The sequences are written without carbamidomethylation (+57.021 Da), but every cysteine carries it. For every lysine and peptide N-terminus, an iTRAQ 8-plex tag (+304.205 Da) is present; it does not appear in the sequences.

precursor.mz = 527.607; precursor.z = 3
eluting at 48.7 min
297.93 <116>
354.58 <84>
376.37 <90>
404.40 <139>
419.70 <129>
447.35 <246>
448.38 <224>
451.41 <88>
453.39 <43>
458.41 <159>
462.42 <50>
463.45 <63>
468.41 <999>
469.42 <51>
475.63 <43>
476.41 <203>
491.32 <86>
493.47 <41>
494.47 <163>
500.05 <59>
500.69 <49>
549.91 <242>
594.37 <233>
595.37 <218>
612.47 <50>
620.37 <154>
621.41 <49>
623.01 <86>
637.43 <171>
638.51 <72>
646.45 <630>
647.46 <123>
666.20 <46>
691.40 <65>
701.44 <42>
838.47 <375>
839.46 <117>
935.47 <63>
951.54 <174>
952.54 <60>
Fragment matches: 620.37: y_5+, 691.40: y_6+, 838.47: y_7+, 419.70: y_7++, 935.47: y_8+, 468.41: y_8++, 404.40: b_1+, 646.45: b_3+, 376.37: a_1+, 621.41: y_5+ iso1, 839.46: y_7+ iso1
Call: VIEPM[Oxidation]ACDGLR (fairly confident, 95%)
Modified residues: oxidation on M5 | Share of listed intensity explained: 46% | Cleavages seen: 5 of 10 | From protein: Plasma membrane calcium-transporting ATPase 2 (Atp2b2, P11506) | Residues whose order the peaks leave open: I2-E3, C7-R11

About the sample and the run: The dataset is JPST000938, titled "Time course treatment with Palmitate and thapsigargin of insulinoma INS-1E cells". Sample species: Rattus rattus. The sample: material: INS-1E insulinoma cells; strain: INS-1E. The protein sample was treated with trypsin for digestion. Instrument: LTQ Orbitrap Velos; fragmentation: CID. Fragment masses are of low resolution, good to about 0.5 m/z.